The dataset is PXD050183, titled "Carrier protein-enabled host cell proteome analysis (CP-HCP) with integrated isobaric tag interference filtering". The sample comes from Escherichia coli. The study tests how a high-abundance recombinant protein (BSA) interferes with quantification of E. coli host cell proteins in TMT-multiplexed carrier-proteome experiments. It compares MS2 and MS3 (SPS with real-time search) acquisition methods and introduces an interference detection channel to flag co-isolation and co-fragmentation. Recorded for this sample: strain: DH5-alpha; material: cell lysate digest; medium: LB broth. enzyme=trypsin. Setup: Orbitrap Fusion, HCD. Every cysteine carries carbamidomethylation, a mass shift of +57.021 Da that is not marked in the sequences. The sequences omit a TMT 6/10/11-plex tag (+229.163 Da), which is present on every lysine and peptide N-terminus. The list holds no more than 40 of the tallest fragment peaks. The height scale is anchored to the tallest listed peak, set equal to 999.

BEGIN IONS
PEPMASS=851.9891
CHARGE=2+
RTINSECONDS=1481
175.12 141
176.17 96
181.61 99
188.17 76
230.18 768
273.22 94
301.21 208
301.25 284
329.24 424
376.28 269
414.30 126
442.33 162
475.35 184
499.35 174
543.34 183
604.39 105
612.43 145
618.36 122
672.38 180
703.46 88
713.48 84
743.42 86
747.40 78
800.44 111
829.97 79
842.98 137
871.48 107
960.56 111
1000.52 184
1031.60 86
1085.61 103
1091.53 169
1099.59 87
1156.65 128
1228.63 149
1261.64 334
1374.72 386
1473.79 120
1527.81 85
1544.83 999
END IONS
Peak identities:
175.12,y1
618.36,y6
747.40,y7
1091.53,y10
1261.64,y12
1374.72,y13
329.24,b1
442.33,b2
499.35,b3
612.43,b4
713.48,b5
1085.61,b8
1156.65,b9
301.25,a1
842.98,p-H2O^2
Possible identities:
1. VIGITNEEAISTAR, probability 0.98
Chemical formula: C70[13C]4H128N19[15N]O25
Intensity explained: 38%
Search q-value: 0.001
Protein match: Cysteine synthase A (cysK, P0ABK6)
Location: 247-260
Organism: Escherichia coli
Looks chimeric with: ALEEAGAEVEVK (2+), giving b3 543.34, y3 604.39, b4 672.38, y4 703.46, b5 743.42, b6 800.44, b7 871.48, y7 960.56, b8 1000.52, y8 1031.60, b9 1099.59, b10 1228.63